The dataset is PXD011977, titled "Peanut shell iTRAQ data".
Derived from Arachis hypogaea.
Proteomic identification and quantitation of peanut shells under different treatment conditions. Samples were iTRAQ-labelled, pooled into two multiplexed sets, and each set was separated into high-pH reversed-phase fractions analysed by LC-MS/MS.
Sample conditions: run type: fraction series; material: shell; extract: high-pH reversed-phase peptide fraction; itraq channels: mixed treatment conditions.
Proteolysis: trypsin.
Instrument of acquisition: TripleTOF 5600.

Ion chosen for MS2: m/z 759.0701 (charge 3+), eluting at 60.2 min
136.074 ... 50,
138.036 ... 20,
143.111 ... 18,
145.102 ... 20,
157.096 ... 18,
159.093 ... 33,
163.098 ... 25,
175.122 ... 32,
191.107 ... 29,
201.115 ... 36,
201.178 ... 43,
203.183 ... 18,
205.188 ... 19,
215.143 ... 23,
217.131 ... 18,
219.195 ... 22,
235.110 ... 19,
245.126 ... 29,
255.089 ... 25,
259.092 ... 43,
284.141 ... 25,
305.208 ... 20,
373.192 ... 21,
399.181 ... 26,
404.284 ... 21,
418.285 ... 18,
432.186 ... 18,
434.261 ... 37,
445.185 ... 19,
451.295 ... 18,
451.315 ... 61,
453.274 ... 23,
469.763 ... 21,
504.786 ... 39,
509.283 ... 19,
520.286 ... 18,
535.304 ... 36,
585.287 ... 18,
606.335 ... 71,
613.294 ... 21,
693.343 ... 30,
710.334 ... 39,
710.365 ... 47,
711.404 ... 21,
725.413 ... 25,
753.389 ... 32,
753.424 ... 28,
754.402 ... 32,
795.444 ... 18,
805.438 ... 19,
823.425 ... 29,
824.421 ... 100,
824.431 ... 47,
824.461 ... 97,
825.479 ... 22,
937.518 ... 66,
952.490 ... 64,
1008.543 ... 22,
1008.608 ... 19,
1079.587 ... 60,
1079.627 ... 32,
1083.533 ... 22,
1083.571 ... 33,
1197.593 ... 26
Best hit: (itraq8)-ETAFALAALMEIPFQYR
How sure: firm, 99%
Modified residues: an iTRAQ 8-plex tag on the N-terminus
Formula: C99[13C]7H163N24[15N]O28S
Backbone bonds with an ion: 10 of 16
Measured neutral mass: 2274.188 Da
Residues the ladder does not order: F4-A5, E11-I12, P13-Y16
Peak identities:
| m/z | ion |
|---|---|
| 175.12 | y1 |
| 710.37 | y5 |
| 952.49 | y7 |
| 1083.53 | y8 |
| 434.26 | b1 |
| 535.30 | b2 |
| 606.34 | b3 |
| 824.43 | b5 |
| 937.52 | b6 |
| 1079.59 | b8 |
| 693.34 | y5-NH3 |
| 753.39 | precursor-NH3(3+) |
| 136.07 | imm. Y |